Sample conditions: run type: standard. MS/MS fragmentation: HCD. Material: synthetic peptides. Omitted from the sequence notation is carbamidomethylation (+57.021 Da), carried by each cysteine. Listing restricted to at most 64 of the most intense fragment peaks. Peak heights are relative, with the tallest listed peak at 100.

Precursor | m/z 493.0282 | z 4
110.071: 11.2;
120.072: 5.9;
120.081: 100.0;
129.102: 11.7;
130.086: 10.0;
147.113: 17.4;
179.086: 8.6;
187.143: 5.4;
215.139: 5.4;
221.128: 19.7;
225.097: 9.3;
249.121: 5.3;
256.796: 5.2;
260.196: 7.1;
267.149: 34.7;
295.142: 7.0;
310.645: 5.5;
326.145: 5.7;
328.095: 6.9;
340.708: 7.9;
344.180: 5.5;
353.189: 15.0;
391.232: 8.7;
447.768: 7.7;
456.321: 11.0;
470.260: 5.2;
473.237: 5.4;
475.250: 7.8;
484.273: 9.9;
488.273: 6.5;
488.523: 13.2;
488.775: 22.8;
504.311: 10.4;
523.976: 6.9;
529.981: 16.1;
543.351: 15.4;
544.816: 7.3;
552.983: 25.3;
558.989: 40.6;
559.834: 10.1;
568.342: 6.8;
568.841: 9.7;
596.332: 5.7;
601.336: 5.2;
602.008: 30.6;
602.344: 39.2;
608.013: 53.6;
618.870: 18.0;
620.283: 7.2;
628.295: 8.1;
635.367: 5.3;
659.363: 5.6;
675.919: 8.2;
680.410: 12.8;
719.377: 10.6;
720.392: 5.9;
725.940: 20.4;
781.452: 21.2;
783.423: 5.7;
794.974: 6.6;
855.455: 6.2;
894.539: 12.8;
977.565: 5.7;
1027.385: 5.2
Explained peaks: immonium H at 110.071; immonium F at 120.081; y1-H2O at 129.102; y1-NH3 at 130.086; y1 at 147.113; int(TL-CO) at 187.143; int(TL) at 215.139; int(SH) at 225.097; y2 at 260.196; a2 at 267.149; b2 at 295.142; b5++ at 310.645; int(SHT) at 326.145; y6++ at 340.708; y7++ at 391.232; y8++ at 447.768; y4 at 456.321; p-H2O++++ at 488.523; p-NH3++++ at 488.775; y9++ at 504.311; y14+++ at 529.981; y5 at 543.351; y15+++ at 558.989; y10-NH3++ at 559.834; y10++ at 568.342; y16+++ at 608.013; y11++ at 618.870; b5 at 620.283; y6 at 680.410; y13++ at 725.940; y7 at 781.452; b15++ at 855.455; y8 at 894.539
Likeliest peptide: FFSHTLTQILTHSPVLK
Confidence: very strong
Competing matches: n/a
Modified residues: none
Precursor mass error: +0.2 ppm
Intensity explained: 65%
Backbone bonds with an ion: 15 of 16
Observed mass: 1968.084 Da
Order not shown by the fragments: P14-V15